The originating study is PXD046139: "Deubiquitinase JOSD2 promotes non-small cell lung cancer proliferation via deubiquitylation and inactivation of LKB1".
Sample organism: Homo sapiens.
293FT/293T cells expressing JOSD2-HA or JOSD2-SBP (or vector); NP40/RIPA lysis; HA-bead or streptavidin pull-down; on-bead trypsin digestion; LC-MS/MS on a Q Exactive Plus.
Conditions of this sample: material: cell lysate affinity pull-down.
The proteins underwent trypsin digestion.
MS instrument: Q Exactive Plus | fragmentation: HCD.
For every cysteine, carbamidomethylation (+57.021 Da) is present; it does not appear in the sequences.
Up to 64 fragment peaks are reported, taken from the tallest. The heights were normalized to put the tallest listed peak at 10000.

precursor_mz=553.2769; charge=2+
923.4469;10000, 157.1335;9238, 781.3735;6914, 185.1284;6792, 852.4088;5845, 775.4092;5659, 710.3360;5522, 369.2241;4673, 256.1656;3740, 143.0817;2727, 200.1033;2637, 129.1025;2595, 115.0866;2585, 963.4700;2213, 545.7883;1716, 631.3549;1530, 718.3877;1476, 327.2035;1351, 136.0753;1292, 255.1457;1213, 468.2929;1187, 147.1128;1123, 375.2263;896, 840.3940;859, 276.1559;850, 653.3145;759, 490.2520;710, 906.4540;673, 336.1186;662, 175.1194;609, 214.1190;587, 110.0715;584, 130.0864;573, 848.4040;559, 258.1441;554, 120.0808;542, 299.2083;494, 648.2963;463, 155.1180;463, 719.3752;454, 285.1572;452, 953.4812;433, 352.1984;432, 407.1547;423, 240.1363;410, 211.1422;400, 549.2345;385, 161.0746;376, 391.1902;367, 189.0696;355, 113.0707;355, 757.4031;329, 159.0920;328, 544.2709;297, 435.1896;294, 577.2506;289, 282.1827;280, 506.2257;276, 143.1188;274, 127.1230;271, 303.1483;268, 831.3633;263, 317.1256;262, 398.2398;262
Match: AAGMGSYVPPR 99%
Molecular formula: C48H76N14O14S | Calculated mass: 1104.5386 Da | Bond coverage: 8 of 10 | Neutral mass: 1104.539 Da | Order taken from the database: none
Annotated peaks: [(115.0866, "a2"), (136.0753, "Y immonium"), (143.0817, "b2"), (175.1194, "y1"), (200.1033, "b3"), (255.1457, "y2-NH3"), (317.1256, "int AGMG"), (352.1984, "y3-NH3"), (369.2241, "y3"), (468.2929, "y4"), (544.2709, "p-H2O 2+"), (631.3549, "y5"), (718.3877, "y6"), (757.4031, "y7-H2O"), (775.4092, "y7"), (906.4540, "y8"), (963.4700, "y9")]